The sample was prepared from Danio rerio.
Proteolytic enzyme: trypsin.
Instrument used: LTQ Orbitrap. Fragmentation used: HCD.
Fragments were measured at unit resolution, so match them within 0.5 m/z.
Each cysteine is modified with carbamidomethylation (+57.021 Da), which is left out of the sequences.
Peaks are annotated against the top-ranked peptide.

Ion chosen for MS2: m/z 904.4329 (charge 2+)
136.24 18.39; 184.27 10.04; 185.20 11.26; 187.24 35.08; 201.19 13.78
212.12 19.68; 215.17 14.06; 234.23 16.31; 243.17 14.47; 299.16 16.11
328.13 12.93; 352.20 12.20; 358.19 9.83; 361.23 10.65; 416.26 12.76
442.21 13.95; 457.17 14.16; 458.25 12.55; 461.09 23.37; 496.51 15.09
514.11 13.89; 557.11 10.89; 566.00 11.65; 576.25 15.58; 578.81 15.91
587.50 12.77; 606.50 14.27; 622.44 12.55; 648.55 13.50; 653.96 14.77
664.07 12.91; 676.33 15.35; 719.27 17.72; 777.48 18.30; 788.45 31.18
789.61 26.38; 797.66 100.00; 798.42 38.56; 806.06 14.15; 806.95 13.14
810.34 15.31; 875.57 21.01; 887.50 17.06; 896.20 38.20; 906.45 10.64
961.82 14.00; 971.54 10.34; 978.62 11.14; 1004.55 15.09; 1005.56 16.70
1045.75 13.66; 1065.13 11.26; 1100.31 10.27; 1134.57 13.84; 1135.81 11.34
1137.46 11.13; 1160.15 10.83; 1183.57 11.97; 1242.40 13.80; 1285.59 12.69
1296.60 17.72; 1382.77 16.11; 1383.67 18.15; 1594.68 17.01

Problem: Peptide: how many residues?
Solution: It has 16 residues.

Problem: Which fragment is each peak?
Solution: [(234.23, "y2"), (461.09, "y4"), (576.25, "y5"), (788.45, "y7"), (875.57, "y8"), (1004.55, "y9"), (648.55, "y11^2"), (1382.77, "y12"), (797.66, "y14^2"), (215.17, "b2"), (187.24, "a2")]

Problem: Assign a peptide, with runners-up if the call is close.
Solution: TLPNSCMESIVDNISK
ID confidence: 99%

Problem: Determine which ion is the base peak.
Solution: m/z 797.66, ion y14^2, the last 14 residues (PNSCMESIVDNISK), charge 2+.

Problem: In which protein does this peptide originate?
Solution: ATP-dependent 6-phosphofructokinase (pfklb, A0A0R4ID68), residues 470 to 485.

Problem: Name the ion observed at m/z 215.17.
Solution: At m/z 215.17 the ion is b2, which denotes the first 2 residues (TL), charge 1+.

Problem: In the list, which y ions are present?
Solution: y2, y4, y5, y7, y8, y9, y11, y12 and y14.